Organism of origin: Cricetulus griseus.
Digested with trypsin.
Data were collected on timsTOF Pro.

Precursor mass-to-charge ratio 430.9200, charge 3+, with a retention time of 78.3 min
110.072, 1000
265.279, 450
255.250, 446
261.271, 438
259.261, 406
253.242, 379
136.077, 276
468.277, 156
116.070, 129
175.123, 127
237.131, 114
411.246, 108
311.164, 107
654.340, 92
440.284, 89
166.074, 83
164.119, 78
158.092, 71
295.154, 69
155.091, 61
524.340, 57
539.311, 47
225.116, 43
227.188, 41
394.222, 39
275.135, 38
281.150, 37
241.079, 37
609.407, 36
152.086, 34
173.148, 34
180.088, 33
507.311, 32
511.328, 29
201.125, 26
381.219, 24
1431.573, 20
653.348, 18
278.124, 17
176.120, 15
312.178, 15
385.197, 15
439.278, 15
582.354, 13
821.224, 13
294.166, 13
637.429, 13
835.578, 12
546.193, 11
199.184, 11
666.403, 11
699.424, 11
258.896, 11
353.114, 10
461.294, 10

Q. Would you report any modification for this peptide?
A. Yes. On the peptide: a TMTpro tag on the N-terminus.

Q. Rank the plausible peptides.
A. [TMTpro]-YADIIVHR, 99%

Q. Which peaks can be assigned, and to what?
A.
y2 +HR	312.178
y3 +V	411.246
b1 +[TMTpro]-Y	468.277
b2 +A	539.311
b3 +D	654.340
y1-17	158.092
y2-18	294.166
y2-17	295.154
y3-17	394.222
a1	440.284
Imm-H	110.072
Imm-Y	136.077

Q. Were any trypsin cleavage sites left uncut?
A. No missed cleavages.

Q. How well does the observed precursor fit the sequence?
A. With a calculated m/z of 430.9212, the error comes to -2.7 ppm.